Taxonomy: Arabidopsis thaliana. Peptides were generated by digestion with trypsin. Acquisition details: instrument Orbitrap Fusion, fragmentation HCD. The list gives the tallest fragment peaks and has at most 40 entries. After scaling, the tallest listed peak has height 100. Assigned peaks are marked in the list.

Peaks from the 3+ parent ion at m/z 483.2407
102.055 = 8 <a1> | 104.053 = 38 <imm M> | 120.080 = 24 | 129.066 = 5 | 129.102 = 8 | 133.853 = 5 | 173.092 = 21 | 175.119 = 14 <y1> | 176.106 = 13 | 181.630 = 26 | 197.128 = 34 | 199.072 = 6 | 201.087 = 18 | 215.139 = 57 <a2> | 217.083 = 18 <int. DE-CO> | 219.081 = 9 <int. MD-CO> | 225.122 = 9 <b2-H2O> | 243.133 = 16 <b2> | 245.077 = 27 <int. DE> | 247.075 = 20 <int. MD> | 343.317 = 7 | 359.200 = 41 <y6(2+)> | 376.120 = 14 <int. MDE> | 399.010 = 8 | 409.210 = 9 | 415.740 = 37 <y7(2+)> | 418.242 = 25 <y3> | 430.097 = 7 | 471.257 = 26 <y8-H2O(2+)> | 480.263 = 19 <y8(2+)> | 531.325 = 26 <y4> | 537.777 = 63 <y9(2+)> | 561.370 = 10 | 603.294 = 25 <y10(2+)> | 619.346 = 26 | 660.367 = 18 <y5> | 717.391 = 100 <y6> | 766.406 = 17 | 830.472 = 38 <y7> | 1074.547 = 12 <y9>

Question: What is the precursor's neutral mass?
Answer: Mass (neutral) 1446.700 Da, computed as (m/z − 1.00728) × 3.

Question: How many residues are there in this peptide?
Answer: 12 residues long.

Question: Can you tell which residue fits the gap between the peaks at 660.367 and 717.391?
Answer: A gap of 57.024 fits glycine (G), residue mass 57.021.

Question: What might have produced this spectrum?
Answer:
* ELMDELGELKDR | 0.99